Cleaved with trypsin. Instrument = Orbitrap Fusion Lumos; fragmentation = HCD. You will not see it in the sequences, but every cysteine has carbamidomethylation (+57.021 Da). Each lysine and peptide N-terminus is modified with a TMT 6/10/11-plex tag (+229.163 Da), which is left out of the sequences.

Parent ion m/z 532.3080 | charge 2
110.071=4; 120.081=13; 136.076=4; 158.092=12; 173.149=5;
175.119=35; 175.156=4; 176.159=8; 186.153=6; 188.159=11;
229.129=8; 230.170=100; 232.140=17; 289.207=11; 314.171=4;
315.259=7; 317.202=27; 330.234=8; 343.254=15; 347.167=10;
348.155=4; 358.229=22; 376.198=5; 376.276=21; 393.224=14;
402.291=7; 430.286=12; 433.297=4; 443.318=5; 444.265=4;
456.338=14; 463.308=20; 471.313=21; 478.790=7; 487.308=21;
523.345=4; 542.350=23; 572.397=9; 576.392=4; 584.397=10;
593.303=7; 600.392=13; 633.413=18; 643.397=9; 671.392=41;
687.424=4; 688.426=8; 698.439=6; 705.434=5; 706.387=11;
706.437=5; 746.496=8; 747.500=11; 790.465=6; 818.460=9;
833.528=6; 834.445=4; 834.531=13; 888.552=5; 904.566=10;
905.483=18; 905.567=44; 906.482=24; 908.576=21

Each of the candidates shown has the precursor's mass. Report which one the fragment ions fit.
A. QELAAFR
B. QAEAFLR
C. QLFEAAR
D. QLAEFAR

D

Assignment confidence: confident, 99%
Labelled peaks:
imm. F	120.081
y1-NH3	158.092
y1	175.119
y2-NH3	229.129
cleaved tag	230.170
internal LAE	314.171
a1	330.234
internal AEF	348.155
b1	358.229
y3-NH3	376.198
y3	393.224
a2	443.318
b2	471.313
b3	542.350
y5	593.303
a4	643.397
b4	671.392
y6	706.387
a5	790.465
b5	818.460